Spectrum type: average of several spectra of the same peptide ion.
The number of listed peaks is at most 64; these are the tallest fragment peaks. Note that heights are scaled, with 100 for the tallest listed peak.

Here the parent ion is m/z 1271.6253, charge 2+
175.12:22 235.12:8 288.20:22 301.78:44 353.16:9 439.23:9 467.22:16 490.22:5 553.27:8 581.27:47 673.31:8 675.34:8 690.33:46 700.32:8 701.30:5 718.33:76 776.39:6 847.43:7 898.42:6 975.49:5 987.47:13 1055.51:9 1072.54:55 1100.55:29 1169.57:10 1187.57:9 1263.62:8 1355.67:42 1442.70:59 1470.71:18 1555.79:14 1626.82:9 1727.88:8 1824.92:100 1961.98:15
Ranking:
1. VETHNHPTAISPWPGAATGSGGEIR | near certain
Modified residues: none
Formula: C110H168N34O36
Calculated mass: 2541.2360 Da
Cleavages seen: 15 of 24
Taxon: Escherichia coli
Fragment annotation: 1824.92 [y19], 718.33 [b6], 1442.70 [y15], 1072.54 [y12], 581.27 [b5], 690.33 [a6], 1355.67 [y14], 1100.55 [b10], 288.20 [y2], 175.12 [y1], 1470.71 [b13], 467.22 [b4], 1961.98 [y20], 1555.79 [y16], 987.47 [b9], 1169.57 [b11-H2O], 1187.57 [b11], 1626.82 [y17], 1055.51 [y12-NH3], 439.23 [a4], 353.16 [int THN], 553.27 [a5], 235.12 [int HP], 700.32 [b6-H2O], 675.34 [y7], 1727.88 [y18], 847.43 [y9], 898.42 [b8-H2O], 776.39 [y8], 701.30 [b6-NH3], 975.49 [y11], 490.22 [int THNH]

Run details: Origin (species): Escherichia coli. Fragmentation: HCD.